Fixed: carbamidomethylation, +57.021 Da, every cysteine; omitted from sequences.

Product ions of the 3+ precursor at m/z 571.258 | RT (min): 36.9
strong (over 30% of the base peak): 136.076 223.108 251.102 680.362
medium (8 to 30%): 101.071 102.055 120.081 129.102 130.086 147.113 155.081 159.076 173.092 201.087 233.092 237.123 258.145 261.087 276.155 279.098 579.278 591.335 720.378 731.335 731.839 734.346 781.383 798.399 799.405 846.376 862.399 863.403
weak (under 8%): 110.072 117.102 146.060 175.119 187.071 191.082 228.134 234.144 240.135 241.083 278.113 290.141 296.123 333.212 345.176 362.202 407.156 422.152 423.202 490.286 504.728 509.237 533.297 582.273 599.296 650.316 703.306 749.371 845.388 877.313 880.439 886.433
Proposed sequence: SYSCQVTHEGSTVEK
Assignment confidence: 75%
Other candidates: none
Peak annotations:
101.071 imm(Q)
102.055 imm(E)
110.072 imm(H)
129.102 y1-H2O
130.086 y1-NH3
136.076 imm(Y)
147.113 y1
159.076 internal-EG-CO
187.071 internal-EG
223.108 a2
228.134 internal-QV
233.092 b2-H2O
251.102 b2
258.145 y2-H2O
276.155 y2
345.176 internal-GSTV
599.296 y11-NH3 2+
731.335 y13 2+
731.839 y13 2+ 13C
749.371 y7
886.433 y8

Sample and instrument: Sample from Homo sapiens. Peptides were fragmented with HCD.